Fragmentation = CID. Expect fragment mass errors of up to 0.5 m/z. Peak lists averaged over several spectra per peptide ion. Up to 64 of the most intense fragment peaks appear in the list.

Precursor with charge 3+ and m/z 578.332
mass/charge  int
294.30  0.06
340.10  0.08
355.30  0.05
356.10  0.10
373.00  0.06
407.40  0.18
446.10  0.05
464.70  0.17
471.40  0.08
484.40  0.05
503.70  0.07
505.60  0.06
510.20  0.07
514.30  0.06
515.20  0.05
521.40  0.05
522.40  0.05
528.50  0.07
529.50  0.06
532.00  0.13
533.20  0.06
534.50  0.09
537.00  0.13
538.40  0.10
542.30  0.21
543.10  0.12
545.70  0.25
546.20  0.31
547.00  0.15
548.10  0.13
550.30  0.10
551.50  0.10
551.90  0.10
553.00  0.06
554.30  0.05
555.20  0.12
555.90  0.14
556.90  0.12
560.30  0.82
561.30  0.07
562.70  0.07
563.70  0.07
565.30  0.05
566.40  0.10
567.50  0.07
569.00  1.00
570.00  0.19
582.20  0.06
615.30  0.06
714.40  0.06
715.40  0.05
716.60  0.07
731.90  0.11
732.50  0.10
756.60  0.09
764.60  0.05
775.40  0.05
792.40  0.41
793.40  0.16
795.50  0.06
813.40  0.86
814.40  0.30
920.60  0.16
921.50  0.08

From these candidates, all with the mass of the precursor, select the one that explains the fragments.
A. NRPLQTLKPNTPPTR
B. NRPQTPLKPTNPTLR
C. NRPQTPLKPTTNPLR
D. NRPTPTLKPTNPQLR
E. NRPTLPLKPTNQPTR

Option E: NRPTLPLKPTNQPTR. b and y ions matched to peaks: 5 for A, 3 for B, 3 for C, 4 for D and 12 for E.

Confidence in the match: 99%
Marked peaks: 615.30 (y5), 813.40 (y7), 407.40 (y7(2+)), 471.40 (y8(2+)), 731.90 (y13(2+)), 582.20 (b5), 792.40 (b7), 920.60 (b8), 560.30 (b10(2+)), 356.10 (y3-NH3), 565.30 (b5-NH3), 793.40 (b7+i), 814.40 (y7+i), 921.50 (b8+i)